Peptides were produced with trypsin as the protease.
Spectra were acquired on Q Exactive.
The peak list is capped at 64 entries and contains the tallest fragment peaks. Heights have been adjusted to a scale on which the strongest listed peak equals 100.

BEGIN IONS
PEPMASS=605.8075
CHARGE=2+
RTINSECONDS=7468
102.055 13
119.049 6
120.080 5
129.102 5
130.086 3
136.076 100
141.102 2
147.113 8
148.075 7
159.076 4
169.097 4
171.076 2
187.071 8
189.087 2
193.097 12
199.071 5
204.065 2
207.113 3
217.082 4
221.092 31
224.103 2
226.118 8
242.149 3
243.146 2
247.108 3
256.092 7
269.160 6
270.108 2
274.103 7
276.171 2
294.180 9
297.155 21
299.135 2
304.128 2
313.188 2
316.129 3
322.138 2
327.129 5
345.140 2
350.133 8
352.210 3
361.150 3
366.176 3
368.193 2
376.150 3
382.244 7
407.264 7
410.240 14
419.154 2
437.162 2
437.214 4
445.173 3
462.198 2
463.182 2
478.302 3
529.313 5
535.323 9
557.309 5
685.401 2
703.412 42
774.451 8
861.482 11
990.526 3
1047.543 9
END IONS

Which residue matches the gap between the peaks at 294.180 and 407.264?
That is a gap of 113.084, so it matches leucine or isoleucine (L/I) (residue mass 113.084).

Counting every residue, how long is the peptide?
Peptide length = 12 residues.

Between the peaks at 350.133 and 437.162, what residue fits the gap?
The spacing of 87.029 matches serine (S), whose residue mass is 87.032.

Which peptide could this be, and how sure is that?
YGESAPAGALFK 99%

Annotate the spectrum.
Imm-E (102.055) | Imm-F (120.080) | y1-18 (129.102) | y1-17 (130.086) | Imm-Y (136.076) | AP-28 internal (141.102) | y1 (147.113) | SA internal (159.076) | AP internal (169.097) | GE internal (187.071) | ES-28 internal (189.087) | a2 (193.097) | ES-18 internal (199.071) | ES internal (217.082) | b2 (221.092) | PAG internal (226.118) | GAL internal (242.149) | GES-18 internal (256.092) | GES internal (274.103) | y2-18 (276.171) | y2 (294.180) | APAG internal (297.155) | AGAL internal (313.188) | a3 (322.138) | GESA internal (345.140) | b3 (350.133) | y7^2 (352.210) | y3 (407.264) | PAGAL internal (410.240) | b4-18 (419.154) | b4 (437.162) | y4 (478.302) | y5 (535.323) | PAGALF internal (557.309) | y7 (703.412) | y8 (774.451) | y9 (861.482) | y10 (990.526) | y11 (1047.543)

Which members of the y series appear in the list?
y1, y2, y3, y4, y5, y7, y8, y9, y10 and y11.

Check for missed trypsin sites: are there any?
None.